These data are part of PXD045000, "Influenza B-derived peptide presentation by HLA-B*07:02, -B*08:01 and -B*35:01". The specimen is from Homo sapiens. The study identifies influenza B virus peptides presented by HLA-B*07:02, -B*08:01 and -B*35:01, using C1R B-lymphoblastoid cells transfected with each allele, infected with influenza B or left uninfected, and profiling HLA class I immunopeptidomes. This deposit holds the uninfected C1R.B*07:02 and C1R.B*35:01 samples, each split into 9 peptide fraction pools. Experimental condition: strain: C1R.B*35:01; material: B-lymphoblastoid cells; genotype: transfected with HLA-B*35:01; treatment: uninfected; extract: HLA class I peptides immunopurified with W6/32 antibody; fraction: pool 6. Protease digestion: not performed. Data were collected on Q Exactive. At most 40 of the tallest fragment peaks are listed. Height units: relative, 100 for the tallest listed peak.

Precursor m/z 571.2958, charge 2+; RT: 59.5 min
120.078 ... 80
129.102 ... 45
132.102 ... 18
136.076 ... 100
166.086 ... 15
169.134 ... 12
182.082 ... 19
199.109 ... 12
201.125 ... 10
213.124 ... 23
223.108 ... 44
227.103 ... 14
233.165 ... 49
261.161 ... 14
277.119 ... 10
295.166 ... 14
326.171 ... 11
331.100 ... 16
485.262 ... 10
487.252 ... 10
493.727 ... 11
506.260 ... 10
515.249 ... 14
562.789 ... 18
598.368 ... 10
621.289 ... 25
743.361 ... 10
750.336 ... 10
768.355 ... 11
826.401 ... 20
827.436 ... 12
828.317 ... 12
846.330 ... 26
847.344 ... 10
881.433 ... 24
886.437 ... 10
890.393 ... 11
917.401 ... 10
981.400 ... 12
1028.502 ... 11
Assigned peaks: 132.10 -> y1 +L, 1028.50 -> y8, 261.16 -> b2 +LF, 881.43 -> b7, 233.17 -> a2, 562.79 -> prec-17^2+, 506.26 -> int YDKV, 120.08 -> immonium F, 136.08 -> immonium Y
First choice: LFDYDKVEL
Confidence: moderate
Other possibilities: LFPMFM[Oxidation]GGLL (very weak)
Different peptides fit this precursor.
Observed mass: 1140.577 Da